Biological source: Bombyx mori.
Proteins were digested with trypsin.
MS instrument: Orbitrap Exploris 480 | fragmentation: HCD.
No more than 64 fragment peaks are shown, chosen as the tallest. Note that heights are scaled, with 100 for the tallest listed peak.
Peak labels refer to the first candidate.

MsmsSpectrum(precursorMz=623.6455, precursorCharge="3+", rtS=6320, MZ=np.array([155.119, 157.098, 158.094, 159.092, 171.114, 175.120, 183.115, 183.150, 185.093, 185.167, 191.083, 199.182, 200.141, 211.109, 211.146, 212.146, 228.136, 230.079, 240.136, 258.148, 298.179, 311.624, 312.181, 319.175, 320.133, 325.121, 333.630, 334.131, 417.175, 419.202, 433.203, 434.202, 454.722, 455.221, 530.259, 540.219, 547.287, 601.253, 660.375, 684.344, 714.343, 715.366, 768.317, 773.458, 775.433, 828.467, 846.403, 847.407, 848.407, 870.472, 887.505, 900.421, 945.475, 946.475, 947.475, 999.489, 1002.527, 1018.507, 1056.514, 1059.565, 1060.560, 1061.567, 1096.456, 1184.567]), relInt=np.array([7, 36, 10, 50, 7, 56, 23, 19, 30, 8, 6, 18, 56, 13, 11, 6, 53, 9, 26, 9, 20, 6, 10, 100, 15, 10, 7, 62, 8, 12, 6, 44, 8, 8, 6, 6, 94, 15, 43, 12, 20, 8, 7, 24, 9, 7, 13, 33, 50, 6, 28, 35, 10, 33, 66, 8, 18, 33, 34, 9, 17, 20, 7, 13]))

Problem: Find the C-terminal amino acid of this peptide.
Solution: Arginine, R.

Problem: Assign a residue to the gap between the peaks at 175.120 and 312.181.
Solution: The interval measures 137.061 and matches histidine (H), residue mass 137.059.

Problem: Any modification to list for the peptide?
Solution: Yes, record carbamidomethylation on C12.

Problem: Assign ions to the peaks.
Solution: {"175.120": "y1", "200.141": "a2", "228.136": "b2", "159.092": "imm. W", "900.421": "y6", "1056.514": "y8", "714.343": "y5", "601.253": "y4", "211.109": "b2-NH3", "1184.567": "y9", "312.181": "y2", "158.094": "y1-NH3", "999.489": "y7"}

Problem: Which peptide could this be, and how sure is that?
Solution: {"LNLGTWQGVWLC(cam)EHR": "90%"}

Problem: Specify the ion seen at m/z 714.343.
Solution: The peak at m/z 714.343 is assigned to y5, which represents the last 5 residues (LCEHR), charge 1+.